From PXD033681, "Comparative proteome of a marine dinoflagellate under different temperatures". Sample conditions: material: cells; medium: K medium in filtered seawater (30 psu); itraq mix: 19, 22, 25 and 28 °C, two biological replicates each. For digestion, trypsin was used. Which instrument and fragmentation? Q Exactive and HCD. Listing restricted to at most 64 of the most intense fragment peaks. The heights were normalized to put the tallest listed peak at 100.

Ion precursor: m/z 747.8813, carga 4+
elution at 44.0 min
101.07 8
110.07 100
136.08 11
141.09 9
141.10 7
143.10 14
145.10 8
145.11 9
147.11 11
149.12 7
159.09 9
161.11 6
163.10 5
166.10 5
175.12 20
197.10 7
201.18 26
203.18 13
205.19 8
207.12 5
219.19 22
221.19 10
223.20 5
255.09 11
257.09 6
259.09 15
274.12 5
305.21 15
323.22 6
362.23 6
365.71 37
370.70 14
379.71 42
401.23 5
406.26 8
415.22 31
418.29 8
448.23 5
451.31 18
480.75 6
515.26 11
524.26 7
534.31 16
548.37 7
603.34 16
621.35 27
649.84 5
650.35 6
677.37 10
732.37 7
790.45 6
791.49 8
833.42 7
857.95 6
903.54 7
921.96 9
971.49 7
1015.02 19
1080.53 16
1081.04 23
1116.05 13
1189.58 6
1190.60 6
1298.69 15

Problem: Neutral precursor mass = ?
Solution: Multiplying (m/z − 1.00728) by 4 gives a neutral mass of 2987.496 Da.

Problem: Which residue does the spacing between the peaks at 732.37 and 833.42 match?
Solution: Gap 101.05: threonine (T), residue mass 101.05.

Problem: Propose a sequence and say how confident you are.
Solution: [iTRAQ8plex]-TQSHAMSVEQMRPPTAVTNAVSWR
Confidence: confident

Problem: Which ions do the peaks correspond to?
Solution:
101.07: Q immonium
110.07: H immonium
159.09: W immonium
175.12: y1
274.12: internal-SW
370.70: b4-H2O^2
379.71: b4^2
406.26: b1
415.22: b5^2
448.23: y3
480.75: b6^2
515.26: b7-H2O^2
524.26: b7^2
534.31: b2
603.34: b3-H2O
621.35: b3
649.84: y12^2
650.35: y12^2 M+1
732.37: y6
833.42: y7
921.96: y16^2
971.49: y17^2
1015.02: y18^2
1080.53: y19^2
1081.04: y19^2 M+1
1116.05: y20^2
1298.69: y12

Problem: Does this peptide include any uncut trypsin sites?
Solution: No missed sites.